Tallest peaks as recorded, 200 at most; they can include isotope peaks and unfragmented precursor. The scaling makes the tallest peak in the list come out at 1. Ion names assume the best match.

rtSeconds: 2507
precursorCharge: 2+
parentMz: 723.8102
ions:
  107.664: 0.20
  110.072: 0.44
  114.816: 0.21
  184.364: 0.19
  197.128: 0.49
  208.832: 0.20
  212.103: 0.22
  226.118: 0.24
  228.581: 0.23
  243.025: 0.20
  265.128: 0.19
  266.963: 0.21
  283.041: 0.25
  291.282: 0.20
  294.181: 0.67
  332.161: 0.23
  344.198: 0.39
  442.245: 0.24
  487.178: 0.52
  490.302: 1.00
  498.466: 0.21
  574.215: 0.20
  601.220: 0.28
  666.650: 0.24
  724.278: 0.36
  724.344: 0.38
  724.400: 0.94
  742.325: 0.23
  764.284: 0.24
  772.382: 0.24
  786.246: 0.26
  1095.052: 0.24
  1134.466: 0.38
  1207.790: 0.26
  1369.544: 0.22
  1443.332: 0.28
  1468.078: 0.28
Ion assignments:
* 487.178 = y4
* 601.220 = y5
* 764.284 = y6
* 1134.466 = y10
* 212.103 = b2
* 110.072 = Imm-H
Possible sequences:
#1 NPTADALYNHSED - 0.90
Modified residues: none | Chemical formula: C60H87N17O25 | Calculated monoisotopic mass: 1445.6059 Da | Intensity explained: 18% | Backbone bonds with an ion: 5 of 12 | Organism: Sparus aurata

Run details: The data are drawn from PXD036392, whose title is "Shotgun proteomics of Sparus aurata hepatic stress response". The sample was obtained from Sparus aurata. The proteins were cleaved with trypsin. Note that the instrument was Q Exactive.